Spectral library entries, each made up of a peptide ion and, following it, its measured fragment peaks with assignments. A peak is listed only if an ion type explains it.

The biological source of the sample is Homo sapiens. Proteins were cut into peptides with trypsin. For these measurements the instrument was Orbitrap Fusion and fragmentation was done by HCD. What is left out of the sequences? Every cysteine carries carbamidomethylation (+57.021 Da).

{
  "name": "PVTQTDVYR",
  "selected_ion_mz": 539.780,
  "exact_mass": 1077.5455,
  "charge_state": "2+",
  "peakList": [[136.075, 16, "immonium Y"], [158.093, 9, "y1-NH3+"], [169.134, 63, "a2+"], [175.119, 27, "y1+"], [197.128, 17, "b2+"], [298.176, 6, "b3+"], [437.251, 16, "y3+"], [653.326, 23, "y5+"], [781.381, 17, "y6+"], [882.431, 100, "y7+"], [981.500, 24, "y8+"]]
}
Confidence: secure

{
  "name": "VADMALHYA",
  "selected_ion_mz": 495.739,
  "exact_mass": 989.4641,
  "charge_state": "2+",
  "peakList": [[136.075, 18, "immonium Y"], [143.118, 90, "a2+"], [171.113, 41, "b2+"], [253.119, 13, "y2+"], [258.145, 24, "a3+"], [286.140, 32, "b3+"], [318.112, 32, "internal-ADM"], [322.189, 23, "internal-ALH"], [390.178, 100, "y3+"], [414.214, 13, "internal-LHY"], [453.226, 13, "internal-MALH"], [503.261, 15, "y4+"], [574.301, 17, "y5+"], [705.342, 16, "y6+"], [802.354, 18, "y7-H2O+"], [820.361, 38, "y7+"], [891.403, 33, "y8+"]]
}
Confidence: secure

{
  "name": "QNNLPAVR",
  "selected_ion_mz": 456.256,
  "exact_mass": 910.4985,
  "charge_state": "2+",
  "peakList": [[141.102, 3, "internal-PA-CO"], [158.092, 3, "y1-NH3+"], [169.097, 7, "internal-PA"], [171.112, 3, "internal-AV"], [175.119, 28, "y1+"], [221.641, 5, "y4++"], [225.098, 8, "b2-H2O+"], [226.081, 13, "b2-NH3+"], [243.108, 4, "b2+"], [268.165, 3, "internal-PAV"], [339.139, 6, "b3-H2O+"], [340.125, 23, "b3-NH3+"], [345.225, 14, "y3+"], [357.150, 4, "b3+"], [425.248, 13, "y4-NH3+"], [442.277, 100, "y4+"], [447.251, 14, "p-H2O++"], [452.223, 3, "b4-H2O+"], [555.359, 12, "y5+"], [620.322, 4, "b6-H2O+"], [669.409, 22, "y6+"], [766.429, 4, "y7-NH3+"], [783.446, 17, "y7+"]]
}
Confidence: secure

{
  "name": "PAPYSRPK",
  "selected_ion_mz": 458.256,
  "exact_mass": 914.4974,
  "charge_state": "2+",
  "peakList": [[129.102, 66, "y1-H2O+"], [130.086, 12, "y1-NH3+"], [136.075, 16, "immonium Y"], [141.102, 35, "a2+"], [147.112, 31, "y1+"], [169.096, 19, "b2+"], [244.165, 22, "y2+"], [374.212, 27, "y6++"], [487.298, 37, "y4+"], [504.255, 16, "internal-PYSR"], [650.362, 56, "y5+"], [672.355, 14, "b6+"], [747.415, 100, "y6+"]]
}
Confidence: secure

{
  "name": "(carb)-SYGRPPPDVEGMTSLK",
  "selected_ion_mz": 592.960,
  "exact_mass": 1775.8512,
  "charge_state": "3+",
  "peakList": [[129.102, 14, "y1-H2O+"], [136.076, 100, "immonium Y"], [147.113, 22, "y1+"], [260.196, 12, "y2+"], [347.228, 22, "y3+"], [377.193, 16, "internal-YGR"], [407.189, 14, "internal-PPPD"], [448.274, 25, "y4+"], [579.315, 12, "y5+"], [587.297, 15, "y11++"], [635.823, 12, "y12++"], [636.338, 81, "y6+"], [742.386, 30, "y14++"], [747.376, 17, "y7-H2O+"], [765.384, 57, "y7+"], [823.914, 15, "y15++"], [864.449, 19, "y8+"], [979.475, 13, "y9+"], [1012.504, 11, "b9+"], [1076.533, 16, "y10+"]]
}
Confidence: probable